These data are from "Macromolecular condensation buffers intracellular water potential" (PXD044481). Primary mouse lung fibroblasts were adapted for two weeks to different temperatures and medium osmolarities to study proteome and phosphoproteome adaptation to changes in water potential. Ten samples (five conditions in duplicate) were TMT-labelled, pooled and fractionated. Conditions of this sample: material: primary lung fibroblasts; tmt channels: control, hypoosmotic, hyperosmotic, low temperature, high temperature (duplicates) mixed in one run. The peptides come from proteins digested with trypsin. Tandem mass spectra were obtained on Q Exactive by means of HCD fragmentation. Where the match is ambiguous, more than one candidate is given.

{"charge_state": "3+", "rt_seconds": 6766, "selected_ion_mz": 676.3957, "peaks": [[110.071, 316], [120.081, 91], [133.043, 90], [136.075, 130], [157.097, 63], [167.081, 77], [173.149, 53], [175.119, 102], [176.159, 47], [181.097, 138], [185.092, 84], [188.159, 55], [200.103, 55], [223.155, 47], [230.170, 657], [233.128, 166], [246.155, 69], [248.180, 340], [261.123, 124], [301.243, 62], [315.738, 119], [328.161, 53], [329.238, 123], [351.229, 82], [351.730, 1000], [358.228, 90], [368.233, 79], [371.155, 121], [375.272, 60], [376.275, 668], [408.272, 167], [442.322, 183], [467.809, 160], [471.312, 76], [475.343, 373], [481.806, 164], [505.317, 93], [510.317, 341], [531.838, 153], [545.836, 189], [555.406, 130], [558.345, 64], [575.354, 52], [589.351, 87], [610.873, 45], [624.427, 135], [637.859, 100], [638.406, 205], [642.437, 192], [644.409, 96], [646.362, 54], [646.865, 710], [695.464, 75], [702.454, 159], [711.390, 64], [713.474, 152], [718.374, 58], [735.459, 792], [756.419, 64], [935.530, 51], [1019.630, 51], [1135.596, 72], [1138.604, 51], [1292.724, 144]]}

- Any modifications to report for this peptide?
  Yes, the peptide carries a TMT 6/10/11-plex tag on the N-terminus, a TMT 6/10/11-plex tag on K1 and a TMT 6/10/11-plex tag on K12.

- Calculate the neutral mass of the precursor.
  Applying (m/z − 1.00728) × 3 yields 2026.165 Da.

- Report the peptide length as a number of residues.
  Residue count: 12.

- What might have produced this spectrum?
  [+229.1629]-K[+229.1629]DIFGASDPYVK[+229.1629] (prob. 0.99)

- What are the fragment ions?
  - y1 +K[+229.1629], 376.275
- y2 +V, 475.343
- y3 +Y, 638.406
- y4 +P, 735.459
- y4++, 368.233
- b2 +[+229.1629]-K[+229.1629]D, 702.454
- b2++, 351.730
- b3++ +I, 408.272
- b4++ +F, 481.806
- b5 +G, 1019.630
- b5++, 510.317
- b6++ +A, 545.836
- b7++ +S, 589.351
- b8 +D, 1292.724
- b8++, 646.865
- b8-H2O++, 637.859
- PY-CO internal, 233.128
- PY internal, 261.123
- ASDP internal, 371.155
- immonium F, 120.081
- immonium Y, 136.075
- intact tag, 230.170

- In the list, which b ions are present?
  b2, b3, b4, b5, b6, b7 and b8.

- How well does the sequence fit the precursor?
  Compared with the calculated m/z (676.3975), the error amounts to -2.7 ppm.